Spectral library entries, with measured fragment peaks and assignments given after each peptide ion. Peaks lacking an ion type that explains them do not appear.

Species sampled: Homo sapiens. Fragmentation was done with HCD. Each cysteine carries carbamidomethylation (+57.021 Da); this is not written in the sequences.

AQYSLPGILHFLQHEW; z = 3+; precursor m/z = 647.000
101.071 <4%> <imm(Q)>; 110.072 <25%> <imm(H)>; 120.081 <13%> <imm(F)>; 136.076 <20%> <imm(Y)>; 155.081 <11%> <int(PG)>;
159.091 <3%> <imm(W)>; 172.109 <8%> <a2>; 173.128 <8%> <int(SL-CO)>; 183.076 <49%> <b2-NH3>; 200.103 <100%> <b2>;
201.123 <5%> <int(SL)>; 223.107 <2%> <int(YS-CO)>; 233.091 <10%> <int(YS-H2O)>; 251.102 <5%> <int(YS)>; 267.108 <3%> <int(HE)>;
268.165 <14%> <int(LPG)>; 316.128 <9%> <y2-H2O>; 334.141 <3%> <y2>; 355.195 <3%> <int(SLPG)>; 363.167 <3%> <b3>;
381.250 <5%> <int(LPGI)>; 471.199 <12%> <y3>; 518.311 <2%> <int(PGILH)>; 599.259 <3%> <y4>; 640.324 <3%> <y10++>;
679.845 <3%> <y11-H2O++>; 688.858 <76%> <y11++>; 689.359 <83%> <y11++ isotope>; 712.336 <5%> <y5>; 745.399 <5%> <y12++>;
788.926 <14%> <y13++>; 859.406 <13%> <y6>; 870.447 <38%> <y14++>; 870.947 <49%> <y14++ isotope>; 925.960 <9%> <y15-NH3++>;
996.467 <16%> <y7>; 1109.550 <11%> <y8>; 1279.667 <3%> <y10>; 1376.715 <23%> <y11>
ID confidence: 99%

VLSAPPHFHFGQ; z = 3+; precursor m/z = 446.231
110.071 <23%> <imm(H)>; 120.081 <18%> <imm(F)>; 130.050 <14%> <y1-NH3>; 131.082 <17%> <int(SA-CO)>; 141.102 <4%> <int(AP-CO)>;
147.076 <23%> <y1>; 159.076 <6%> <int(SA)>; 169.097 <3%> <int(AP)>; 173.128 <3%> <int(LS-CO)>; 183.113 <12%> <int(LS-H2O)>;
185.165 <74%> <a2>; 187.071 <9%> <y2-NH3>; 195.113 <6%> <int(PP)>; 201.123 <5%> <int(LS)>; 204.098 <18%> <y2>;
213.160 <14%> <b2>; 235.120 <9%> <int(PH)>; 257.138 <4%> <int(HF-CO)>; 285.134 <18%> <int(HF)>; 351.166 <13%> <y3>;
382.188 <9%> <int(PHF)>; 386.679 <16%> <y6++>; 422.191 <4%> <int(HFH)>; 432.205 <4%> <int(FHF)>; 435.205 <26%> <y7++>;
475.218 <11%> <y8-NH3++>; 479.239 <8%> <int(PPHF)>; 483.732 <100%> <y8++>; 488.224 <17%> <y4>; 519.248 <10%> <y9++>;
562.762 <4%> <y10++>; 616.300 <26%> <int(PPHFH)>; 619.305 <3%> <y11++>; 635.293 <13%> <y5>; 666.313 <8%> <int(PHFHF)>;
723.331 <4%> <int(PHFHFG)>; 763.365 <10%> <int(PPHFHF)>; 772.351 <16%> <y6>; 852.382 <4%> <y7-NH3>; 869.403 <43%> <y7>;
966.456 <30%> <y8>
ID confidence: 99%

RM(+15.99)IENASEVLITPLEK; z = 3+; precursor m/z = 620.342
129.103 <15%> <y1-H2O>; 130.087 <10%> <y1-NH3>; 147.114 <11%> <y1>; 258.146 <30%> <y2-H2O>; 276.157 <9%> <y2>;
340.189 <10%> <int(PLE)>; 366.181 <10%> <b6++>; 400.692 <28%> <b7-H2O++>; 465.213 <18%> <b8-H2O++>; 474.214 <10%> <b8++>;
486.294 <98%> <y4>; 523.752 <12%> <b9++>; 587.343 <72%> <y5>; 660.312 <30%> <b5>; 700.426 <75%> <y6>;
731.354 <43%> <b6>; 800.372 <16%> <b7-H2O>; 813.513 <72%> <y7>; 818.384 <11%> <b7>; 883.429 <17%> <b8-CH4SO>;
912.582 <17%> <y8>; 947.430 <100%> <b8>; 1046.500 <36%> <b9>
ID confidence: 99%

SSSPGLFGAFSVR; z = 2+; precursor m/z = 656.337
101.071 <4%> <int(GA-CO)>; 120.081 <36%> <imm(F)>; 127.087 <3%> <int(PG-CO)>; 129.066 <3%> <int(GA)>; 155.081 <42%> <int(PG)>;
157.061 <22%> <b2-H2O>; 157.097 <8%> <int(SP-CO)>; 169.097 <4%> <int(SV-H2O)>; 175.072 <4%> <b2>; 175.119 <20%> <y1>;
185.092 <4%> <int(SP)>; 187.109 <3%> <int(SV)>; 224.103 <15%> <int(SPG-H2O)>; 233.164 <4%> <int(LF-CO)>; 242.113 <15%> <int(SPG)>;
244.093 <18%> <b3-H2O>; 261.159 <3%> <int(LF)>; 268.165 <34%> <int(PGL)>; 274.187 <3%> <y2>; 355.197 <11%> <int(SPGL)>;
361.221 <8%> <y3>; 415.234 <7%> <int(PGLF)>; 508.291 <16%> <y4>; 516.786 <3%> <y10-H2O++>; 525.790 <75%> <y10++>;
560.306 <4%> <y11-H2O++>; 569.305 <9%> <y11++>; 579.322 <12%> <y5>; 636.344 <96%> <y6>; 783.414 <100%> <y7>;
896.500 <30%> <y8>; 953.520 <41%> <y9>; 1050.575 <49%> <y10>; 1137.598 <4%> <y11>
ID confidence: 99%

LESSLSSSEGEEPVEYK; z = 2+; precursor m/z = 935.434
102.055 <15%> <imm(E)>; 129.103 <31%> <y1-H2O>; 130.086 <12%> <y1-NH3>; 136.075 <18%> <imm(Y)>; 147.113 <32%> <y1>;
215.139 <62%> <a2>; 243.134 <78%> <b2>; 270.145 <37%> <int(SSL-H2O)>; 288.155 <15%> <int(SSL)>; 310.176 <48%> <y2>;
312.154 <19%> <b3-H2O>; 316.113 <10%> <int(EGE)>; 326.172 <40%> <int(EPV)>; 330.165 <20%> <b3>; 399.187 <27%> <b4-H2O>;
417.196 <14%> <b4>; 421.208 <30%> <y3-H2O>; 439.220 <26%> <y3>; 489.235 <11%> <int(PVEY)>; 538.284 <11%> <y4>;
617.327 <8%> <y5-H2O>; 635.340 <100%> <y5>; 746.371 <14%> <y6-H2O>; 764.381 <12%> <y6>; 950.449 <34%> <y8>;
1061.471 <5%> <y9-H2O>; 1079.482 <13%> <y9>; 1166.515 <22%> <y10>; 1253.544 <15%> <y11>; 1340.587 <31%> <y12>
ID confidence: 99%